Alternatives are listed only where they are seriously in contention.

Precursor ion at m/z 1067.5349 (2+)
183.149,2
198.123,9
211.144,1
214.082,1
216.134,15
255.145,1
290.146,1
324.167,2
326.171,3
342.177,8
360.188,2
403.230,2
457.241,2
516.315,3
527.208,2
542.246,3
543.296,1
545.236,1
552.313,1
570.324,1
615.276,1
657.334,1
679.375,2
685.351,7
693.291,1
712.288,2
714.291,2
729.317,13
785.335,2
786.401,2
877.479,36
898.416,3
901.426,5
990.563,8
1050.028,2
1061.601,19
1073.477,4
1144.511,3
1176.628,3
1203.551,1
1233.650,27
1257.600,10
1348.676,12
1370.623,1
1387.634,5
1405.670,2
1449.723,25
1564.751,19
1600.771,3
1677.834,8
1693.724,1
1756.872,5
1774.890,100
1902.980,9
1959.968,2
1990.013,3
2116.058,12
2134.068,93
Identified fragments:
ion	m/z
y_16	1774.890
p	2134.068
y_7	877.479
y_11	1233.650
y_13	1449.723
y_14	1564.751
y_9	1061.601
int SK	216.134
y_12	1348.676
b_13	1257.600
y_17	1902.980
int SK-H2O	198.123
y_8	990.563
b_4-H2O	342.177
y_15	1677.834
b_7	685.351
b_9	901.426
y_16-H2O	1756.872
b_11	1073.477
int PLDTD	542.246
y_18	1990.013
y_10	1176.628
b_12	1144.511
int PLD	326.171
y_4	516.315
y_3	403.230
y_5	679.375
int PL-CO	183.149
b_4	360.188
b_8	786.401
b_19	1959.968
b_5	457.241
b_6	570.324
b_3-H2O	214.082
int PL	211.144
y_2	290.146
b_6-H2O	552.313
Match: GSSKPLDTDGDALPTYLLDR
Estimated confidence: 99%
Close rivals: -
PTMs: none | Theoretical neutral mass: 2133.0590 Da | Mass error: -1.7 ppm | Backbone bonds with an ion: 17 of 19 | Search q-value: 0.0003 | Protein match: Ribosome biogenesis protein NSA2 (NSA2, P40078) | Protein positions: 75-94 | Taxon: Saccharomyces cerevisiae

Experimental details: The sample was obtained from Saccharomyces cerevisiae. Sample details: material: affinity pull-down eluate. Cleavage enzyme: trypsin. Measured on Orbitrap Fusion Lumos. These are deconvoluted peaks, so an ion of higher charge, the precursor included, can appear at its 1+ m/z.